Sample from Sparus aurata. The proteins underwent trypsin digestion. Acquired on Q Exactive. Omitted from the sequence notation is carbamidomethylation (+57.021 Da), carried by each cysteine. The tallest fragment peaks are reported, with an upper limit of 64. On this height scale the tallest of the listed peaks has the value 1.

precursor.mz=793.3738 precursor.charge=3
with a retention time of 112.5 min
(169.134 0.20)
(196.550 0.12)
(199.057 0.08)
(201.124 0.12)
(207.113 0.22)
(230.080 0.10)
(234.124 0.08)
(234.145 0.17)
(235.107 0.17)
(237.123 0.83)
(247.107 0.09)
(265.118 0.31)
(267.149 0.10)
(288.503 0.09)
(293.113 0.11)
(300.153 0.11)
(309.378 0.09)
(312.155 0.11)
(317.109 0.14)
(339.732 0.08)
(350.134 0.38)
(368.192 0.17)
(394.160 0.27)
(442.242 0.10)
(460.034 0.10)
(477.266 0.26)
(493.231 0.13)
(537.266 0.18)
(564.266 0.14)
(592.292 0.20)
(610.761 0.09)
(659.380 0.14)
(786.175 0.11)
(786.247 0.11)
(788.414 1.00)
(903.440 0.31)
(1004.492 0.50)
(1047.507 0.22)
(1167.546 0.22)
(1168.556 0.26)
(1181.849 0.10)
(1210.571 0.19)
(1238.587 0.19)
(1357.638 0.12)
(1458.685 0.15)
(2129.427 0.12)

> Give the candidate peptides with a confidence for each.
TYEVAISDNFAYTDPVDGSVSK
Assignment confidence: 99%

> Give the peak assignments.
ion	m/z
y2	234.145
y5	477.266
y6	592.292
y8	788.414
y9	903.440
y10	1004.492
y11	1167.546
y12	1238.587
b2	265.118
b3	394.160
b4	493.231
b5	564.266
b2-H2O	247.107
a2	237.123
int IS	201.124
int AY-CO	207.113
int AY	235.107
int YE	293.113
int EVA	300.153
int DPV	312.155
int SDN	317.109
y11 13C	1168.556

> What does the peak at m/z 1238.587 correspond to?
The ion at m/z 1238.587 is y12, corresponding to the last 12 residues (AYTDPVDGSVSK), charge 1+.